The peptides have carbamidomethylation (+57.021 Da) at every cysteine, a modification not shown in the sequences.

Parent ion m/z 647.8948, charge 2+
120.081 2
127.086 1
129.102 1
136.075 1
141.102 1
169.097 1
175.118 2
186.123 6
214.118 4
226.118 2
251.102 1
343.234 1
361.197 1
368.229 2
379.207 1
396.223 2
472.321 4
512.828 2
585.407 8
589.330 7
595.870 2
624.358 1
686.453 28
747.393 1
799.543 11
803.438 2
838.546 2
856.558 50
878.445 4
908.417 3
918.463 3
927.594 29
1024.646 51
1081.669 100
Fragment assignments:
  175.118 y1 +R
  472.321 y4 +AII
  585.407 y5 +I
  686.453 y6 +T
  799.543 y7 +L
  856.558 y8 +G
  927.594 y9 +A
  1024.646 y10 +P
  512.828 y10^2
  1081.669 y11 +G
  214.118 b2 +NV
  838.546 y8-H2O
  186.123 a2
  141.102 internal PA-CO
  169.097 internal PA
  226.118 internal GPA
Candidate sequences: {"NVGPAGLTIAIIR": "99%"}
Modifications: none | Formula: C58H103N17O16 | Theoretical neutral mass: 1293.7769 Da | Precursor mass error: -1.4 ppm | Bond coverage: 9 of 12 | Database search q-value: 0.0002 | Source protein: Phosphoserine aminotransferase (PPAR00522_LOCUS22059, A0A7S0VRF6) | Protein positions: 227-239 | Stretches of unproven order: N1-V2, A10-I12

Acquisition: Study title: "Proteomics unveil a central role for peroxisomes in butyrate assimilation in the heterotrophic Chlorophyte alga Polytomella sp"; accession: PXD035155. Sampled organism(s): Polytomella sp. SAG 198.80. Experimental condition: strain: SAG 198.80; material: cells; medium: HBP medium with butyrate (1 gC/L); time: exponential growth phase. Digestion: trypsin. The instrument in this experiment was Q Exactive HF.